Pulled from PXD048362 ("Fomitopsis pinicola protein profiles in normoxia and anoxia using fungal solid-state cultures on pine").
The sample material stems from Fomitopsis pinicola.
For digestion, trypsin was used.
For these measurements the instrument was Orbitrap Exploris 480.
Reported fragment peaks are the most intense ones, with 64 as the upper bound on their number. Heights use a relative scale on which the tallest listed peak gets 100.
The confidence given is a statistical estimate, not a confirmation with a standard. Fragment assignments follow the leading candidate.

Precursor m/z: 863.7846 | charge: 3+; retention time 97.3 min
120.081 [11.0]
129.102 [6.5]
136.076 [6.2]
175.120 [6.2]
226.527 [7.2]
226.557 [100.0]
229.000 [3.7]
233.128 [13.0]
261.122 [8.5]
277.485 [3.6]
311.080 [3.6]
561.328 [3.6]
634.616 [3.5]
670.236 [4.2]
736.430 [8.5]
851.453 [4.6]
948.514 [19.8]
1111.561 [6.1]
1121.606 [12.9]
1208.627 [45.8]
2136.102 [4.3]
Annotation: y1 +R 175.120 | y6 736.430 | y7 +D 851.453 | y8 +P 948.514 | y9 +Y 1111.561 | y10 +P 1208.627 | b10 1121.606 | internal PY-CO 233.128 | internal PY 261.122 | F immonium 120.081 | Y immonium 136.076
Potential peptides:
* TKFALGLFENPYPYPDYLATLR (0.90)
Mods: none; Share of listed intensity explained: 50%; Bonds covered: 7 of 21; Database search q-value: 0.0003